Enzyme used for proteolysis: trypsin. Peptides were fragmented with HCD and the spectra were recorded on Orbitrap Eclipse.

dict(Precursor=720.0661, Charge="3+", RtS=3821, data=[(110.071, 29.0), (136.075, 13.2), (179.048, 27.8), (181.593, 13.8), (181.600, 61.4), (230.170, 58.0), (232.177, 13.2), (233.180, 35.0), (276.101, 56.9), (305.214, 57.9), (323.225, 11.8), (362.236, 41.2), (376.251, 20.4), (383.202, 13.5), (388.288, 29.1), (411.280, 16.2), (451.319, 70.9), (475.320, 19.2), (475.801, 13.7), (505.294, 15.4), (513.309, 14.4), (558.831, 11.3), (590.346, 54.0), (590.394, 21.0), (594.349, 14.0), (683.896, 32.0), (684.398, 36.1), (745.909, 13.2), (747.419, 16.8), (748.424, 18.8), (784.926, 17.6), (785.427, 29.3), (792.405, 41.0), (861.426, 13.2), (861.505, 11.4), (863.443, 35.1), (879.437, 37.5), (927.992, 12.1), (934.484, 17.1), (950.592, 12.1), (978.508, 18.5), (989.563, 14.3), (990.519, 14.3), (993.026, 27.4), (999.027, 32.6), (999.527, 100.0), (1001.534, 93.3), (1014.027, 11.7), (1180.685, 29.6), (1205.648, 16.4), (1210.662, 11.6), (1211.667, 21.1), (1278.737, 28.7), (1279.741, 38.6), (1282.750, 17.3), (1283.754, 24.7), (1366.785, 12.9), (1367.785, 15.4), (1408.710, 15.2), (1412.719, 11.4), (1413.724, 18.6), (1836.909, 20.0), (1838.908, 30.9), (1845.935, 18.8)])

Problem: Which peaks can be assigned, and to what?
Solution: y1 +K[TMTpro] 451.319, y4^2+ +TLR 411.280, y5 +E 950.592, y5^2+ 475.801, y7 +TE 1180.685, y8 +V 1279.741, y9 +S 1366.785, y9^2+ 683.896, y11^2+ +SD 784.926, b1 +[TMTpro]-G 362.236, b2 +L 475.320, b3 +N[Deamidated] 590.346, b5 +SD 792.405, b6 +S 879.437, b7 +V 978.508, y2-NH3 590.394, b6-H2O 861.426, intact tag 305.214, y9^2+ 13C 684.398, y11^2+ 13C 785.427, y9 13C 1367.785

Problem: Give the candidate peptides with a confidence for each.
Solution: [TMTpro]-GLN[Deamidated]SDSVTEETLRK[TMTpro], 0.99

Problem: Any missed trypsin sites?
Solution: Count: 1. Location: after R13.

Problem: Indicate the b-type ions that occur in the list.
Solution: b1, b2, b3, b5, b6 and b7.

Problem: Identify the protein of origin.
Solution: Carbamoyl-phosphate synthase [ammonia], mitochondrial (Cps1, Q8C196), residues 893 to 906.

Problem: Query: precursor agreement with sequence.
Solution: theoretical_mz=720.0664; error=-0.4 ppm.